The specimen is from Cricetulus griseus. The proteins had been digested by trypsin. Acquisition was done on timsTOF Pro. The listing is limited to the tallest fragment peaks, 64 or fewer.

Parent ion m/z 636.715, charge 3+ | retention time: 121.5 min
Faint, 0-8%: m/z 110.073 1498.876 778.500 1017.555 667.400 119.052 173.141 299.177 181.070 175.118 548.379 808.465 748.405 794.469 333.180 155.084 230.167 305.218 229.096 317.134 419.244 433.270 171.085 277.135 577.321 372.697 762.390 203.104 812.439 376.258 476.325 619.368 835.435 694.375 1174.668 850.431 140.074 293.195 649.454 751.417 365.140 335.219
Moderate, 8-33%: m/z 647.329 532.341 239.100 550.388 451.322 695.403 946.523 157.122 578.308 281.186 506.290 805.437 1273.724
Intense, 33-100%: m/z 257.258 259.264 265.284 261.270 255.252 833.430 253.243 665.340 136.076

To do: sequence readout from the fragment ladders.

With m/z 636.715 and charge 3+, the precursor has a neutral mass of 1907.123 Da.

We read the y series from the C-terminus, starting from water plus a proton (19.018):
y1 451.322: +432.304 = K(+304.21)
y2 550.388: +99.066 = V
y3 649.454: +99.066 = V
y4 778.500: +129.046 = E
Difference between MH+ and the last y ion: 1129.63 = a gap, left open

b ladder, read from the N-terminal end, beginning with a proton (1.007):
b1 376.258: +375.251 = A with the terminal +304.21
b3 578.308: +202.050 = a gap (could be D + S, in either order)
b4 665.340: +87.032 = S
b5 762.390: +97.050 = P
b6 833.430: +71.040 = A
b7 946.523: +113.093 = L/I
b8 1017.555: +71.032 = A

From b 1017.555, y 778.500 and the neutral mass: 113.08 = L/I

Putting the steps together: (tmtpro)-A(202.050 Da)SPALALEVVK(tmtpro). This is not a full sequence. Read L as L or I.

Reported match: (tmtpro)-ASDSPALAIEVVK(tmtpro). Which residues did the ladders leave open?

202.050: SD, 202.059 by calculation
Total: 1907.122 Da calculated, 1907.123 Da from the precursor.

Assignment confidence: confident
Marked peaks: 376.258 (b(1)) | 451.322 (y(1)) | 550.388 (y(2)) | 578.308 (b(3)) | 647.329 (b(4)-H2O) | 649.454 (y(3)) | 665.340 (b(4)) | 762.390 (b(5)) | 778.500 (y(4)) | 805.437 (a(6)) | 833.430 (b(6)) | 946.523 (b(7)) | 1017.555 (b(8))